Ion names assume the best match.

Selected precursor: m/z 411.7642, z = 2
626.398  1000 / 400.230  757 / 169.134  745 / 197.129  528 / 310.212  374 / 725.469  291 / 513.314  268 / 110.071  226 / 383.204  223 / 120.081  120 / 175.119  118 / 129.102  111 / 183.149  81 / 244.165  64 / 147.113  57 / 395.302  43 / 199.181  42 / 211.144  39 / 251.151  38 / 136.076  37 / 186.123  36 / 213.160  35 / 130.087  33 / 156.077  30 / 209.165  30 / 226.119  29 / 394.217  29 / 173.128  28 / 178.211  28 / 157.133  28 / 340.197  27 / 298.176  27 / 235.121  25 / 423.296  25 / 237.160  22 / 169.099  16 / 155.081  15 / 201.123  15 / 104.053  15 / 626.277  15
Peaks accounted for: 155.081 [internal PG], 169.134 [a2], 175.119 [y1], 183.149 [internal IP-CO], 197.129 [b2], 211.144 [internal IP], 213.160 [internal VL], 226.119 [internal PGA], 310.212 [b3], 383.204 [y4-NH3], 395.302 [a4], 400.230 [y4], 423.296 [b4], 513.314 [y5], 626.398 [y6], 725.469 [y7]
Peptide call: PVLIPGAR
Chance of being right: 80%
Other candidates: PVLLPRAG [15%]
Different peptides fit this precursor.
Observed mass: 821.514 Da

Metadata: Recorded for this sample: run type: standard; material: synthetic tryptic peptide pool. Instrument used: Orbitrap Fusion ETD. Fragmentation used: HCD. The peptides are synthetic standards.